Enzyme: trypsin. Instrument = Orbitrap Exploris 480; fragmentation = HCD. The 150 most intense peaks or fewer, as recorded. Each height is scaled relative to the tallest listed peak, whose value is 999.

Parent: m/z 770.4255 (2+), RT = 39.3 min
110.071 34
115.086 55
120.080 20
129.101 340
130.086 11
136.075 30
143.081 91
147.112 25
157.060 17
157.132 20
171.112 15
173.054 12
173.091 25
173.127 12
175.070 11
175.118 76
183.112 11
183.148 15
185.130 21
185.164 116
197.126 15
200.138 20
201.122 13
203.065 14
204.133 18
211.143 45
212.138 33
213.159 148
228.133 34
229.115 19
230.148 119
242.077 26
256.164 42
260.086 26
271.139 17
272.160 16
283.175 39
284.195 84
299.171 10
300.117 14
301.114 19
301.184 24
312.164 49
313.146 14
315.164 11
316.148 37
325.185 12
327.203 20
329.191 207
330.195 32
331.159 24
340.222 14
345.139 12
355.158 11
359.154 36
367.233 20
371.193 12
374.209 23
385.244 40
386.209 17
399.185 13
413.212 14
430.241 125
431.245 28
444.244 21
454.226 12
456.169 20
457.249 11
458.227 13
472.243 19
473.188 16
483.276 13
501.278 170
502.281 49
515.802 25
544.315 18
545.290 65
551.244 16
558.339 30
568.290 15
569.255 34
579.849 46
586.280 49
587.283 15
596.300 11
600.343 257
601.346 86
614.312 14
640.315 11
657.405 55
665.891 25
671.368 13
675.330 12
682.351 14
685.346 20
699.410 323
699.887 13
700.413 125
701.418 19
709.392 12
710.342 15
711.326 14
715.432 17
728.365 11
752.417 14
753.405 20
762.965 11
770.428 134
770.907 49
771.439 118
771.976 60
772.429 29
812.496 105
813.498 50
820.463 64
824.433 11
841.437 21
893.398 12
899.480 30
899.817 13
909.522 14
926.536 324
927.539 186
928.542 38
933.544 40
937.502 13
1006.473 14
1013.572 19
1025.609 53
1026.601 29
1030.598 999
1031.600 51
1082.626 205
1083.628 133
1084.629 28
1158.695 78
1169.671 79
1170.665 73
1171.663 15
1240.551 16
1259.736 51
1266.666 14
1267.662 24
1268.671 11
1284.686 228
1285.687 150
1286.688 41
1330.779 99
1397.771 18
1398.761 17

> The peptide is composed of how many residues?
It has 16 residues.

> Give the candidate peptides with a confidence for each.
AALN(deam)SGVNIVVATPGR (99%)

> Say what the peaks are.
a2 115.086; b2 143.081; int. VA 171.112; int. AT 173.091; int. N(deam)S-CO 175.070; y1 175.118; int. IV-CO 185.164; int. NI-CO 200.138; int. LN(deam)-CO 201.122; int. N(deam)S 203.065; int. IV 213.159; int. NI 228.133; int. LN(deam) 229.115; int. N(deam)SG-H2O 242.077; b3 256.164; int. N(deam)SG 260.086; int. GVN 271.139; int. VAT 272.160; y3-NH3 312.164; int. LN(deam)S 316.148; int. VNI 327.203; y3 329.191; y3 isotope 330.195; int. N(deam)SGV 359.154; b4 371.193; y4-NH3 413.212; y4 430.241; y4 isotope 431.245; b5 458.227; y5 501.278; y5 isotope 502.281; b7-H2O 596.300; y6 600.343; y6 isotope 601.346; b7 614.312; y7 699.410; y7 isotope 700.413; y7 2nd isotope 701.418; b8-H2O 710.342; b8-NH3 711.326; p^2 770.428; y8 812.496; y8 isotope 813.498; b9 841.437; y9 926.536; y9 isotope 927.539; y9 2nd isotope 928.542; y10 1025.609; y11 1082.626; y11 isotope 1083.628; y11 2nd isotope 1084.629; y13-H2O 1266.666; y13-NH3 1267.662; y13-NH3 isotope 1268.671; y13 1284.686; y13 isotope 1285.687; y13 2nd isotope 1286.688; y14 1397.771